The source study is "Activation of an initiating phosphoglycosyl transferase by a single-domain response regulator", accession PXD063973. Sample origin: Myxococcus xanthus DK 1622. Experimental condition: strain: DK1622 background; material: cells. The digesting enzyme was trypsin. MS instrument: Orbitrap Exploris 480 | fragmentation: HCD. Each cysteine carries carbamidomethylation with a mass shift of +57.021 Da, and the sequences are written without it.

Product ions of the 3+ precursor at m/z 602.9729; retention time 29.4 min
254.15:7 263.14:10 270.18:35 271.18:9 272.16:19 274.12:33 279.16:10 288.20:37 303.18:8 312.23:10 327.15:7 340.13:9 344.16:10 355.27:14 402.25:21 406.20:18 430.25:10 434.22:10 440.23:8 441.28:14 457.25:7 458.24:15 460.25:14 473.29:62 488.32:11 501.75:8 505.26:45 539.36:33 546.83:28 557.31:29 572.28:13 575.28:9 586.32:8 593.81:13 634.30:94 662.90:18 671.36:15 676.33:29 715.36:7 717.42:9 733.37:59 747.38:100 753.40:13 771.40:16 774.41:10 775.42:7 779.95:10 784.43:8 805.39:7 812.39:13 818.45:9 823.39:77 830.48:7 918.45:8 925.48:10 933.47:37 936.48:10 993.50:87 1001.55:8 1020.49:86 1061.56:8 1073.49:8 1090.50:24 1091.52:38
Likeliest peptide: VVLEYIGDGQEMANLR
Conf.: high
Modified residues: none | Theoretical neutral mass: 1805.8982 Da | Precursor mass error: -0.7 ppm | Matched intensity: 19% | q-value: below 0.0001 | Protein match: Glycosyl transferase, group 1 (MXAN_7441, Q1CVM7) | Protein positions: 321-336 | Species: Myxococcus xanthus | Observed mass: 1805.897 Da
Peak labels:
- y2-NH3, 271.18
- y2, 288.20
- b3, 312.23
- y3, 402.25
- b4, 441.28
- y4, 473.29
- b5-H2O, 586.32
- y6-H2O, 715.36
- b6, 717.42
- y6, 733.37
- y8, 918.45
- y10, 1090.50
Probable co-eluting peptide: IASWLEAMQR [z=2] - b3 272.16, y2 303.18, y3 434.22, b4 458.24, y4 505.26, y5 634.30, y6 747.38, b7 771.40, y7 933.47, y8 1020.49